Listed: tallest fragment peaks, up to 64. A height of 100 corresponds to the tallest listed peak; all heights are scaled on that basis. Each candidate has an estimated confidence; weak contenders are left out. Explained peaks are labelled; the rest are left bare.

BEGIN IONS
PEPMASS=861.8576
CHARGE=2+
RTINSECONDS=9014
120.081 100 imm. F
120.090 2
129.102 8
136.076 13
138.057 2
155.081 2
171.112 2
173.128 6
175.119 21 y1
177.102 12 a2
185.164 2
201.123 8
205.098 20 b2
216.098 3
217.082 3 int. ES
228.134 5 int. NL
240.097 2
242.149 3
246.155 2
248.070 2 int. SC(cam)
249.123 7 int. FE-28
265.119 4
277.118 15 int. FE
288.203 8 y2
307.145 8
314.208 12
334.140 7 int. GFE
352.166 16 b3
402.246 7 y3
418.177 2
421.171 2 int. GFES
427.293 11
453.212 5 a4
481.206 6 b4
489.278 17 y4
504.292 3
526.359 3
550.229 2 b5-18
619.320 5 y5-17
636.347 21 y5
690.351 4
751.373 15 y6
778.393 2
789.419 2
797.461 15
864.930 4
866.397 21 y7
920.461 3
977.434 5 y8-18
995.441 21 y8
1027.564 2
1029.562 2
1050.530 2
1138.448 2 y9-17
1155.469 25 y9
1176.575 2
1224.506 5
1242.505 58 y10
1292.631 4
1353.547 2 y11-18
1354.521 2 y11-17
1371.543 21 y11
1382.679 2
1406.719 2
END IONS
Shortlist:
1) FGFESC(cam)EDDFSNLR, very strong, 99%
Mass error: +0.9 ppm
Intensity explained: 75%
Bonds covered: 12 of 13
Residues whose order the peaks leave open: F1-G2

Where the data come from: Sample: Phormidium sp. OSCR. Cell pellets lysed in SDT buffer with bead beating and heating; FASP tryptic digestion; nanoLC on 50 cm PepMap C18 column, 260 min gradient, Q Exactive Plus Orbitrap; 13C/12C of peptides by Calis-p. Proteins were proteolysed with trypsin. Fragmentation | HCD.